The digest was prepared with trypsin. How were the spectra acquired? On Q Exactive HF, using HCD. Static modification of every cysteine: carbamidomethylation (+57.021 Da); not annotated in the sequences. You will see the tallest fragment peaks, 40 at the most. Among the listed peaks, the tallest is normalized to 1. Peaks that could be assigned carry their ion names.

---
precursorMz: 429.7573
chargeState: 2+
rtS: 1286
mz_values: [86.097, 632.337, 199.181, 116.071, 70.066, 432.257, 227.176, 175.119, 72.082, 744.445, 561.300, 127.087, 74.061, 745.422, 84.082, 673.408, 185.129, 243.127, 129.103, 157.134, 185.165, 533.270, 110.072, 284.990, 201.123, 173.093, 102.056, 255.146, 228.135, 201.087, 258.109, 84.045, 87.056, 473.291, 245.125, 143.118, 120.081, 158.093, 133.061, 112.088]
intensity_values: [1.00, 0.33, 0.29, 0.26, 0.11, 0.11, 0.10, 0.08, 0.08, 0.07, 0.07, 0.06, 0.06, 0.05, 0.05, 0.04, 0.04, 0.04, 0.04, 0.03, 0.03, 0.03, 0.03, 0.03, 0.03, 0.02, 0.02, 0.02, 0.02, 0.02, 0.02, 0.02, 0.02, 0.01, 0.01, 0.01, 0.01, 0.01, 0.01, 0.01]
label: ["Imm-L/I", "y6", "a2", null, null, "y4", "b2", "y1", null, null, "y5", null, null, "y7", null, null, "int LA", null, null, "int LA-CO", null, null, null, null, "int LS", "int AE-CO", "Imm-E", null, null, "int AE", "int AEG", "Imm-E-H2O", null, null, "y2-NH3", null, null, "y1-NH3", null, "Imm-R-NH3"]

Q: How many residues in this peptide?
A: 8 residues in total.

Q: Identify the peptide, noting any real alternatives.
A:
  LLAEGLSR - 99%

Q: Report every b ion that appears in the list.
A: b2.